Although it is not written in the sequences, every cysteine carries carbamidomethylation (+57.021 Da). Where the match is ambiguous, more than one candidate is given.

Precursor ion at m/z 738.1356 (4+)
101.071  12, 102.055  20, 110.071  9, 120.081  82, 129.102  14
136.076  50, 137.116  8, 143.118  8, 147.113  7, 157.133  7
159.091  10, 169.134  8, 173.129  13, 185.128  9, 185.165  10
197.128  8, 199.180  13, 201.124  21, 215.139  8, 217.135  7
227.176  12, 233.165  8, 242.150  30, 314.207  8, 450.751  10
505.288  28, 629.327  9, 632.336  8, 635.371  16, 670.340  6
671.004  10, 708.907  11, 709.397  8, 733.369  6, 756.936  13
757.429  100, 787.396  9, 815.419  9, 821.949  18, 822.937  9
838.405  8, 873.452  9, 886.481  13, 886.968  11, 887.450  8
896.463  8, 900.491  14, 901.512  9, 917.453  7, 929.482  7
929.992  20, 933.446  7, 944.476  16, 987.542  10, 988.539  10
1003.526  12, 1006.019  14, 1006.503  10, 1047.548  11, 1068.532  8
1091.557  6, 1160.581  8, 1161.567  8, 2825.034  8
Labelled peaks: 102.055 = immonium E, 120.081 = immonium F, 136.076 = immonium Y, 505.288 = y13 3+, 629.327 = b6, 635.371 = y11 2+, 708.907 = y12 2+, 757.429 = y13 2+, 815.419 = b8, 821.949 = y14 2+, 886.481 = y15 2+, 901.512 = y7, 929.992 = y16 2+, 944.476 = b9, 1003.526 = y17 2+, 1091.557 = b10, 1160.581 = b11-H2O
Possible sequences: {"APSPLYSVEFSEEPFGVIVRRQ(+0.98)LDGR": "90%"}
Modifications: deamidation on Q22 | Elemental formula: C133H205N35O41 | Precursor mass error: +3.4 ppm | Share of listed intensity explained: 48% | Bond coverage: 10 of 25 | Protein: Lysosomal alpha-glucosidase (GAA, P10253) | Organism: Homo sapiens | Precursor neutral mass: 2948.513 Da | Order not fixed by the main ion series: A1-Y6, S7-V8, G16-V19, R20-R26

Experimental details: The sample was obtained from Homo sapiens. Sample details: material: prostate tissue (FFPE radical prostatectomy); extract: whole cell protein extract, SAX fractionated; method: Super-SILAC spike-in reference, Q Exactive. Digestion was done with trypsin. The fragmentation method was HCD.